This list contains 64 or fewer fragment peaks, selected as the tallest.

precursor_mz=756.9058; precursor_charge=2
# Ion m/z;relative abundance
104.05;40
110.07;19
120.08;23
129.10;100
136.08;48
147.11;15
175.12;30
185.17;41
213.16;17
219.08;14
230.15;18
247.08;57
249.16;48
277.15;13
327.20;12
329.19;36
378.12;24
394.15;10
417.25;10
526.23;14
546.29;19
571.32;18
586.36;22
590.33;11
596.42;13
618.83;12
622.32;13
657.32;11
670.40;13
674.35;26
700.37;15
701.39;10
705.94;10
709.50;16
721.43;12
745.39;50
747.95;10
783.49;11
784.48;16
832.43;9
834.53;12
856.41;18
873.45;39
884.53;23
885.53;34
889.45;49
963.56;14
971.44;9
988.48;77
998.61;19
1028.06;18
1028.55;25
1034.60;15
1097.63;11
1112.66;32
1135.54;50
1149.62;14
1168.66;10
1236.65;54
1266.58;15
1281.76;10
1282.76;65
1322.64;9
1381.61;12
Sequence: LYSDAEIEGFLKK
Confidence in the match: 0.99
Other possibilities: nothing close
PTMs: none
Calculated mass: 1511.7872 Da
Precursor error: +6.5 ppm
Share of listed intensity explained: 26%
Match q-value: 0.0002
Taxon: Methanococcus maripaludis
Measured neutral mass: 1511.797 Da
Residues the ladder does not order: E8-K12
Matched peaks: 147.11: y1, 721.43: y6, 834.53: y7, 963.56: y8, 1034.60: y9, 1149.62: y10, 1236.65: y11, 618.83: y11(2+), 700.37: y12(2+), 277.15: b2, 129.10: y1-H2O, 249.16: a2, 120.08: imm. F, 136.08: imm. Y
Probably mixed in: KAAVILISDGEANVGMDPVTAAK, 3+, precursor 757.41. Ions: 586.36: y6, 596.42: b6, 701.39: y7, 709.50: b7, 832.43: y8, 889.45: y9, 1097.63: b11, 1168.66: b12

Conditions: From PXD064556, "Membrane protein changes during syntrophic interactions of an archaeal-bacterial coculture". Organisms in this study: Nitratidesulfovibrio vulgaris str. Hildenborough and Methanococcus maripaludis S2. The digesting enzyme was trypsin. Spectra were acquired by HCD fragmentation; the instrument was Orbitrap Exploris 480.